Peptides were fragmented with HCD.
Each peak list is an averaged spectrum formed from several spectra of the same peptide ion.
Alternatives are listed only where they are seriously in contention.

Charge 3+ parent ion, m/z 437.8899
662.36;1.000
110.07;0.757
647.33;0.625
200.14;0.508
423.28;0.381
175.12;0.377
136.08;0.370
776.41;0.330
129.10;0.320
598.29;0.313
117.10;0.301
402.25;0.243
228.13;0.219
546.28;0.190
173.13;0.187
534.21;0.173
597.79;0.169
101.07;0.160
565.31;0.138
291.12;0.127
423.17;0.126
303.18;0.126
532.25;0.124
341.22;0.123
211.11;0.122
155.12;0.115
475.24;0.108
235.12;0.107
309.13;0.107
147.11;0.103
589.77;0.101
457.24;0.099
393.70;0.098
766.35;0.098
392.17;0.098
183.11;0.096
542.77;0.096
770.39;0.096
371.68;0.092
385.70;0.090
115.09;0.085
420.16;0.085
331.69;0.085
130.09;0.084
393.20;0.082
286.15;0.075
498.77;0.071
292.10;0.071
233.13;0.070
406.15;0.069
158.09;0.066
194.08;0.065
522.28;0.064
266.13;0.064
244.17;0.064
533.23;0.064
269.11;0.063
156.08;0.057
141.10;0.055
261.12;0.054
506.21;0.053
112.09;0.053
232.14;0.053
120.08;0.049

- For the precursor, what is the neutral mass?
  (m/z − 1.00728) × 3 = 1310.648 Da.

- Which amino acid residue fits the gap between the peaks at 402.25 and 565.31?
  It works out to 163.06, which fits tyrosine (Y) (residue mass 163.06).

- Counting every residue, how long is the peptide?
  Peptide length = 11 residues.

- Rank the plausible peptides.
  {"VQGNHNPYVQR": "99%"}

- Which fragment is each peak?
  101.07 -> immonium Q, 110.07 -> immonium H, 112.09 -> immonium R-17, 136.08 -> immonium Y, 158.09 -> y1-17, 175.12 -> y1, 200.14 -> a2, 211.11 -> b2-17, 228.13 -> b2, 233.13 -> internal PY-28, 261.12 -> internal PY, 286.15 -> y2-17, 303.18 -> y2, 309.13 -> internal GNH, 331.69 -> y5^2+, 402.25 -> y3, 423.17 -> internal GNHN, 457.24 -> y7^2+, 542.77 -> y9^2+, 565.31 -> y4, 598.29 -> y10-17^2+, 662.36 -> y5, 776.41 -> y6